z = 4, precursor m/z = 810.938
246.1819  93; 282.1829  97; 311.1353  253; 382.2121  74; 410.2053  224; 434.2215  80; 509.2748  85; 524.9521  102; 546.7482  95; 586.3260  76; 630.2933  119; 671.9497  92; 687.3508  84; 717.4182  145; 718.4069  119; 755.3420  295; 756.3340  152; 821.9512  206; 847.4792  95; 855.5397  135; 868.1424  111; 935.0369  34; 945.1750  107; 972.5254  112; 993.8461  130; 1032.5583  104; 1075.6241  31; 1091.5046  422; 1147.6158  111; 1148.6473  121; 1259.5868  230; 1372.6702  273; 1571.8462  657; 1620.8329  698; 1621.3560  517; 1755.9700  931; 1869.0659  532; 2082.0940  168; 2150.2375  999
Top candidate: (-17.03)-QAQVVMHDQAPALIIAHSTVYEPVRKEVK (fairly high, 90%)
PTMs: cyclisation to pyroglutamate on the N-terminus | Matched intensity: 62% | Neutral mass: 3239.723 Da
Explained peaks: y2 246.1819, internal PAL 282.1829, b3 311.1353, a4 382.2121, b4 410.2053, b5 509.2748, b12^2 630.2933, y19^3 717.4182, y14^2 821.9512, y7 855.5397, y16^2 935.0369, y19^2 1075.6241, b10 1091.5046, b12 1259.5868, b13 1372.6702, y13 1571.8462, y15 1755.9700, y16 1869.0659, y19 2150.2375

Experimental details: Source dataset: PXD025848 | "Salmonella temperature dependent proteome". Sample organism: Salmonella enterica subsp. enterica serovar Typhimurium str. 14028S. Recorded for this sample: strain: 14028s (NCTC 12023); genotype: wild type; material: whole cell lysate; treatment: growth temperature 20 °C; medium: LB medium. Protein cleavage by trypsin. Which instrument? Q Exactive.